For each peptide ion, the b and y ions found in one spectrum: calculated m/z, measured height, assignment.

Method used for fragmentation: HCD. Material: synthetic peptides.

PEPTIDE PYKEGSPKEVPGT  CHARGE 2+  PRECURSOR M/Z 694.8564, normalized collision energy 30
261.123	120	b2
274.140	999	y3
373.208	60	y4
389.218	70	b3
444.235	10	b8++
508.756	40	b9++
518.261	100	b4
558.290	110	b10++
564.798	190	y11++
575.282	20	b5
606.817	100	b11++
635.327	70	b12++
646.330	70	y12++
662.314	90	b6
814.430	20	y8
871.452	80	y9
887.462	20	b8
1000.495	100	y10
1016.505	60	b9
1115.573	559	b10
1128.589	90	y11
1291.653	20	y12

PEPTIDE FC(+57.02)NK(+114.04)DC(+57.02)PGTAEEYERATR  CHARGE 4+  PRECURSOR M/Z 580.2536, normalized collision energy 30
175.119	30	y1
308.106	80	b2
332.647	10	b4++
390.161	60	b5++
398.209	30	y6++
422.149	20	b3
460.557	210	y12+++
462.730	40	y7++
470.176	40	b6++
513.900	30	y13+++
527.252	70	y8++
562.770	180	y9++
613.294	220	y10++
641.805	400	y11++
664.287	30	b4
670.969	30	y16+++
690.331	999	y12++
724.313	40	y17+++
770.346	90	y13++
779.314	50	b5
827.860	80	y14++
939.345	50	b6
948.929	10	y15++

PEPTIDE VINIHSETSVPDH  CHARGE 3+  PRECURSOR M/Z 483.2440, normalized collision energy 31
156.077	609	y1
184.582	20	y3++
213.160	160	b2
271.104	130	y2
327.203	30	b3
368.156	999	y3
467.225	70	y4
504.723	430	y9++
554.257	50	y5
561.265	60	y10++
577.346	10	b5
618.286	400	y11++
655.305	80	y6
674.828	250	y12++
784.347	50	y7
871.379	160	y8
981.500	40	b9
1008.438	80	y9

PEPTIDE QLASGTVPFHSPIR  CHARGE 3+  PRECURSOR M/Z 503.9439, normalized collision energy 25
175.119	42	y1
236.648	55	y4++
242.150	194	b2
305.177	111	y5++
313.187	42	b3
385.256	55	y3
427.238	958	y7++
472.288	389	y4
476.772	250	y8++
527.296	139	y9++
555.806	638	y10++
599.322	985	y11++
609.347	208	y5
634.841	999	y12++
691.383	55	y13++
756.415	55	y6
853.468	833	y7

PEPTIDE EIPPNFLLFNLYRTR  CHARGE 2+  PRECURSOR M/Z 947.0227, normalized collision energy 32
175.119	40	y1
243.134	30	b2
276.167	10	y2
777.433	40	y12++
809.443	10	b13++
825.959	999	y13++
882.501	130	y14++
969.526	20	y7
1082.611	20	y8
1195.695	10	y9
1553.859	10	y12

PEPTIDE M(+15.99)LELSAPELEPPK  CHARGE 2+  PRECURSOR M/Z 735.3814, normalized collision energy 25
147.113	10	y1
244.166	50	y2
261.127	929	b2
341.218	959	y3
390.169	979	b3
405.224	20	y7++
470.261	70	y4
503.253	340	b4
583.345	40	y5
590.285	130	b5
661.323	120	b6
712.388	20	y6
809.440	769	y7
880.477	420	y8
887.418	10	b8
967.509	999	y9
1000.502	20	b9
1080.594	739	y10
1129.545	120	b10
1209.636	619	y11
1322.720	50	y12

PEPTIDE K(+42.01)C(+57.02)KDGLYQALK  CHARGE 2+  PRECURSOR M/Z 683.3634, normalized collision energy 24
147.113	400	y1
260.197	310	y2
331.143	549	b2
331.234	270	y3
459.238	90	b3
459.293	150	y4
518.250	220	b8++
553.769	999	b9++
574.265	430	b4
598.311	470	y10++
610.311	310	b10++
622.356	220	y5
744.371	190	b6
792.461	440	y7
907.488	629	y8
1035.583	709	y9
1106.530	420	b9
1195.614	170	y10
1219.614	460	b10

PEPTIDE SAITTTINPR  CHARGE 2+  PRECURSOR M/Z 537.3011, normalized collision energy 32
159.076	140	b2
175.119	20	y1
272.160	130	b3
373.208	80	b4
386.215	100	y3
499.299	170	y4
600.346	310	y5
701.394	539	y6
802.442	999	y7
915.526	120	y8

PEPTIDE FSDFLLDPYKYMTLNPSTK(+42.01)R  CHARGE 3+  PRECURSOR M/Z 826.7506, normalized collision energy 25
175.119	20	y1
235.108	20	b2
315.682	250	y5++
350.135	120	b3
372.704	70	y6++
497.203	50	b4
533.304	20	y4
610.287	100	b5
630.357	999	y5
690.869	20	y11++
723.371	120	b6
744.400	430	y6
760.860	20	b12++
811.384	110	b13++
820.927	180	y13++
838.398	100	b7
857.484	130	y7
867.926	20	b14++
878.440	170	y14++
924.948	80	b15++
934.982	160	y15++
958.532	180	y8
991.524	60	y16++
1065.059	50	y17++
1089.572	20	y9
1122.572	60	y18++
1166.088	20	y19++
1226.609	20	b10
1389.672	40	b11
1520.713	20	b12
1621.761	30	b13

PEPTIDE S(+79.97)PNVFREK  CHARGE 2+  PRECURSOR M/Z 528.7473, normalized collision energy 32
147.113	170	y1
276.155	40	y2
339.700	40	y5++
379.101	30	b3
396.722	60	y6++
432.257	70	y3
445.248	579	y7++
579.325	490	y4
678.393	999	y5
792.436	300	y6
889.489	70	y7

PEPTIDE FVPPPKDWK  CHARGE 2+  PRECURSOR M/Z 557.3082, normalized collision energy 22
247.144	80	b2
333.192	70	y2
434.240	999	y7++
770.420	20	y6
781.424	40	b7
867.472	170	y7

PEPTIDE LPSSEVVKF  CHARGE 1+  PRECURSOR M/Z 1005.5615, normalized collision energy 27
294.181	160	y2
393.250	60	y3
492.318	80	y4
514.251	390	b5
613.319	979	b6
708.393	110	y6
712.388	999	b7
795.425	70	y7
840.483	569	b8
892.477	170	y8

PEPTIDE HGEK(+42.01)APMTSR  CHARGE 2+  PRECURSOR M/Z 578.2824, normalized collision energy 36
175.119	120	y1
195.088	390	b2
262.151	40	y2
283.140	10	b5++
324.130	90	b3
331.666	10	b6++
363.199	20	y3
494.239	140	y4
565.273	180	b5
591.292	410	y5
662.329	240	y6
793.366	30	b7
832.435	290	y7
961.477	290	y8
1018.499	999	y9

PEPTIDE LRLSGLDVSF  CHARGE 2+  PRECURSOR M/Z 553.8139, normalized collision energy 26
166.086	430	y1
253.118	819	y2
270.192	20	b2
352.187	30	y3
378.224	100	b7++
427.758	120	b8++
470.309	20	b4
471.274	240	b9++
527.330	10	b5
640.414	100	b6
755.441	679	b7
837.435	10	y8
854.509	999	b8
941.541	440	b9